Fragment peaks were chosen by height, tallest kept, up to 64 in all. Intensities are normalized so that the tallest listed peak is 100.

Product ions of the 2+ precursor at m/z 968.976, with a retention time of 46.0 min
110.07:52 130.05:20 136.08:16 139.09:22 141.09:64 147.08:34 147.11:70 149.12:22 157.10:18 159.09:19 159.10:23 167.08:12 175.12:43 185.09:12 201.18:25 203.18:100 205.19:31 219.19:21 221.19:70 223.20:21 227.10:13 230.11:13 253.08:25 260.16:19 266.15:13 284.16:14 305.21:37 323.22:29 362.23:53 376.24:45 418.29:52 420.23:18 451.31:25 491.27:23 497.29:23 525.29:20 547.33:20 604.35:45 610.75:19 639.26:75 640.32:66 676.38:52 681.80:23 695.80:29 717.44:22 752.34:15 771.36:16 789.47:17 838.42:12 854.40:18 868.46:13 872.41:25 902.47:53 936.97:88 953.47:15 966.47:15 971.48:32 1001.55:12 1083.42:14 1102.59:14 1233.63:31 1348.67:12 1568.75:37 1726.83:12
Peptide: [iTRAQ8plex]-GYDMTVPEFSAM[Oxidation]IR - 80%; alternatively [iTRAQ8plex]-GYDMTVP[Oxidation]EFSAMIR - 15%
The fragments leave the site open.
Protein match: DUF885 domain-containing protein (C7M84_006195, A0A423TFI1)
Location: 351-364
Peak assignments (best match): 175.12 (y1+), 966.47 (y8+), 362.23 (b1+), 525.29 (b2+), 640.32 (b3+), 771.36 (b4+), 872.41 (b5+), 971.48 (b6+), 676.38 (y6-CH4SO+), 902.47 (y8-CH4SO+), 1102.59 (y10-CH4SO+), 1233.63 (y11-CH4SO+), 854.40 (b5-H2O+), 953.47 (b6-H2O+), 497.29 (a2+), 936.97 (precursor-CH4SO++), 136.08 (immonium Y)

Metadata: The sample is from Penaeus vannamei. Recorded for this sample: material: hepatopancreas; treatment: white spot syndrome virus infection; time: 12 h post infection. The protease used was trypsin. Mass spectrometer: Q Exactive HF.